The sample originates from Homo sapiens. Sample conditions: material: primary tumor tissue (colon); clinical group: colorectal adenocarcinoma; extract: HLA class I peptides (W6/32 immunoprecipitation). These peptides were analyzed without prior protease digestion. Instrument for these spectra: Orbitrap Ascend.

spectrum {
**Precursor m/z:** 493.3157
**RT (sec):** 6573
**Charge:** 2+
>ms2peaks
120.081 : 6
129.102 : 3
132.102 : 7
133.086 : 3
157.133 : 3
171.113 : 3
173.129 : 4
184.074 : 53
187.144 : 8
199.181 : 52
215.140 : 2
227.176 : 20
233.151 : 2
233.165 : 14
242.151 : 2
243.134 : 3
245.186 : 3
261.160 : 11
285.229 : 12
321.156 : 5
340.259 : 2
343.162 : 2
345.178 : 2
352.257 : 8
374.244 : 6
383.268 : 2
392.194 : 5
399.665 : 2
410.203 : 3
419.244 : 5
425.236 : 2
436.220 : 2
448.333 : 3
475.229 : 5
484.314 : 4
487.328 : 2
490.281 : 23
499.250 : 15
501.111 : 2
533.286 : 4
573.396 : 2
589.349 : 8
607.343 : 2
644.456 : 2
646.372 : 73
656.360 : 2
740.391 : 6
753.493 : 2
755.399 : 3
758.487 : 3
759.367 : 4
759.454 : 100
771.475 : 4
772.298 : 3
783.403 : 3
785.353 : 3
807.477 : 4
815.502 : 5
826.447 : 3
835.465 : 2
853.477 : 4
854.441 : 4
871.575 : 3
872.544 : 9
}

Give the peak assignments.
y1 +L: 132.102
y3 +MR: 419.244
y4 +A: 490.281
y5 +V: 589.349
y6 +G: 646.372
y7 +L: 759.454
y8 +L: 872.544
b2 +LL: 227.176
b3 +L: 340.259
a2: 199.181
precursor-H2O²⁺: 484.314
int(LG): 171.113
int(LLGV): 383.268

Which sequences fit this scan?
LLLGVAMRL (confident)

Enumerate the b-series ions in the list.
b2 and b3.